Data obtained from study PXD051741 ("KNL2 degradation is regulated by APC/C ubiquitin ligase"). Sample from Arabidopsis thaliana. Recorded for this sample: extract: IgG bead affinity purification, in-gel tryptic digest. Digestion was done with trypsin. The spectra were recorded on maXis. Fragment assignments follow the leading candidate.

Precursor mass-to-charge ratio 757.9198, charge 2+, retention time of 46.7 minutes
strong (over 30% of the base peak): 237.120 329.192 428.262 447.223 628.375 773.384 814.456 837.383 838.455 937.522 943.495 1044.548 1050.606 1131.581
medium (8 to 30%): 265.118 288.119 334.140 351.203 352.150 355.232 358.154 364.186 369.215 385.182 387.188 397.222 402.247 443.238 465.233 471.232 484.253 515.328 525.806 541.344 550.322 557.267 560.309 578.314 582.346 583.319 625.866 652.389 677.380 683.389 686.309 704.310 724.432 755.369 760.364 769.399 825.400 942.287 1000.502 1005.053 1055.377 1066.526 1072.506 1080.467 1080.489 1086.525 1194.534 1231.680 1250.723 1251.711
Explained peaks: 402.247 = y3+ +INR | 515.328 = y4+ +L | 652.389 = y5+ +H | 838.455 = y7+ +DA | 937.522 = y8+ +V | 1050.606 = y9+ +L | 525.806 = y9++ | 582.346 = y10++ +L | 1250.723 = y11+ +S | 625.866 = y11++ | 265.118 = b2+ +TY | 352.150 = b3+ +S | 465.233 = b4+ +L | 578.314 = b5+ +L | 677.380 = b6+ +V | 1000.502 = b9+ +DAH | 334.140 = b3-H2O+ | 447.223 = b4-H2O+ | 560.309 = b5-H2O+ | 237.120 = a2+ | 550.322 = a5+ | 364.186 = int(YSL)
Plausible peptides:
1. TYSLLVDAHLINR (prob. 99%)
Modifications: none
Chemical formula: C68H111N19O20
Monoisotopic mass: 1513.8253 Da
Mass error: -0.2 ppm
Intensity explained: 37%
Bonds covered: 8 of 12
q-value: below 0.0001
Order not shown by the fragments: T1-Y2, D7-A8, I11-R13